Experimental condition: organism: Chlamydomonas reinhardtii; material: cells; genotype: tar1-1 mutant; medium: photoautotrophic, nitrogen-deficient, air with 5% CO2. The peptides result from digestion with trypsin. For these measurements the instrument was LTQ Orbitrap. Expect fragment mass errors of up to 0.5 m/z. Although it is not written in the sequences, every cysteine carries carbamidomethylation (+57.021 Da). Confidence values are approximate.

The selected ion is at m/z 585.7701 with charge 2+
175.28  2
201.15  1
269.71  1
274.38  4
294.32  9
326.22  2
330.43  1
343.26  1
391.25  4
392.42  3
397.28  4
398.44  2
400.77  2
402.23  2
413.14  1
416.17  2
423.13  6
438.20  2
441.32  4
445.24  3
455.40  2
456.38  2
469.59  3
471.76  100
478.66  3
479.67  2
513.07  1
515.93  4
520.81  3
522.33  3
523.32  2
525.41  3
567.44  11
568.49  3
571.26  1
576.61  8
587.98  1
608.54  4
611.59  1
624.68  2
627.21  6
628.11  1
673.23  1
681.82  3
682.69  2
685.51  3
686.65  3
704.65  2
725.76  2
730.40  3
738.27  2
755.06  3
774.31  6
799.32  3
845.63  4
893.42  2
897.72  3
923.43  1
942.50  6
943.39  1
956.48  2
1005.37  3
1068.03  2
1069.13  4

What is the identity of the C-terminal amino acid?
Arginine, written R.

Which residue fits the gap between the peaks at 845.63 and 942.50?
Measured gap 96.87 versus residue mass 97.05: a match to proline (P).

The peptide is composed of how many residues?
9 residues in total.

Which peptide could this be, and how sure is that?
DLPAFWS(ph)VR
Confidence: 99%

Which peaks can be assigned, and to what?
- 471.76: y(7)(2+)
- 576.61: parent-H2O(2+)
- 774.31: y(5)
- 942.50: y(7)
- 627.21: y(4)
- 397.28: b(4)
- 274.38: y(2)
- 441.32: y(3)
- 845.63: y(6)
- 730.40: b(6)
- 799.32: b(7)-H3PO4
- 628.11: y(4) 13C
- 343.26: y(3)-H3PO4
- 943.39: y(7) 13C

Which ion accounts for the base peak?
You are looking at y(7)(2+) at m/z 471.76, which corresponds to the last 7 residues (PAFWSVR), charge 2+.

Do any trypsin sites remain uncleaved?
The peptide contains none.

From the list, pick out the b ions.
b4 and b6.

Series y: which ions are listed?
y2, y3, y4, y5, y6 and y7.